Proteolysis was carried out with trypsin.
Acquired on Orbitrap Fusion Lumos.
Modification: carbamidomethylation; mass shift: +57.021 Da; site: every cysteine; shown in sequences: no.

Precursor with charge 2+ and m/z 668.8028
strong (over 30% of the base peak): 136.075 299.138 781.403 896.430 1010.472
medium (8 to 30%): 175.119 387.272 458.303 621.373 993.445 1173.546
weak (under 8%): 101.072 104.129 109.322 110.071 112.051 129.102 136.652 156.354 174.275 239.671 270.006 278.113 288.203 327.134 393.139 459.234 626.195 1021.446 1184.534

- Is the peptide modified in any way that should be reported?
  Negative.

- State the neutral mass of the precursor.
  It is 1335.591 Da, since (m/z − 1.00728) × 2 gives that value.

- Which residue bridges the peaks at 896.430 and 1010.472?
  Difference 114.042, in line with asparagine (N) (residue mass 114.043).

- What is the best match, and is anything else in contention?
  YYNDCYAVLR
Match probability: 99%

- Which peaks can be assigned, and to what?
  136.08 → immonium Y
175.12 → y1+
278.11 → int. YN
288.20 → y2+
299.14 → a2+
327.13 → b2+
387.27 → y3+
393.14 → int. YND
621.37 → y5+
781.40 → y6+
896.43 → y7+
993.45 → y8-NH3+
1010.47 → y8+
1173.55 → y9+

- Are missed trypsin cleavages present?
  Count: 0.

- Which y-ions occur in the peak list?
  y1, y2, y3, y5, y6, y7, y8 and y9.

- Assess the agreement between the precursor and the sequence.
  Theoretical m/z 668.8032; mass error -0.5 ppm.

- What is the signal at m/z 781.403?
  The m/z 781.403 peak is y6+, meaning the last 6 residues (CYAVLR), charge 1+.